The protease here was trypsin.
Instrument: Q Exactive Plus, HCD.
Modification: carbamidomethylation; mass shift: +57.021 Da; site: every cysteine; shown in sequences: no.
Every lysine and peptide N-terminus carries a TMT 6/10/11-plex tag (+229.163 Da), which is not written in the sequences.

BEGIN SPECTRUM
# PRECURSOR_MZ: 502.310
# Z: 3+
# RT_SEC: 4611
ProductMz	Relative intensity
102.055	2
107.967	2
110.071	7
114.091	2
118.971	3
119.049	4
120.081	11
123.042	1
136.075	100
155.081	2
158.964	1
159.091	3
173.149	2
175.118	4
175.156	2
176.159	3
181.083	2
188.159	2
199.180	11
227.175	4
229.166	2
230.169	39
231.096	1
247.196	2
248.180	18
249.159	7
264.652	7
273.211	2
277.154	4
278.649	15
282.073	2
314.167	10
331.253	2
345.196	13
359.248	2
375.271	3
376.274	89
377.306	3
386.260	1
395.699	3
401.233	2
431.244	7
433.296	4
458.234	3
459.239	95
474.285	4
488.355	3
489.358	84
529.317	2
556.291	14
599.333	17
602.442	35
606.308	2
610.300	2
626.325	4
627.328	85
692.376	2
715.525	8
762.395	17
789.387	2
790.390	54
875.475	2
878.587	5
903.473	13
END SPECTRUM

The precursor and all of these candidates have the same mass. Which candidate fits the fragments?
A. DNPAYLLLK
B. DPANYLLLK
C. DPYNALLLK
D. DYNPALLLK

Answer: A

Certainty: very strong
Annotated peaks: 136.075: Y immonium, 199.180: LL-CO internal, 227.175: LL internal, 230.169: whole tag, 249.159: YL-CO internal, 277.154: YL internal, 345.196: b1, 359.248: y1-NH3, 376.274: y1, 431.244: a2, 459.239: b2, 489.358: y2, 556.291: b3, 599.333: a4, 602.442: y3, 610.300: b4-NH3, 627.328: b4, 715.525: y4, 762.395: a5, 790.390: b5, 875.475: a6, 878.587: y5, 903.473: b6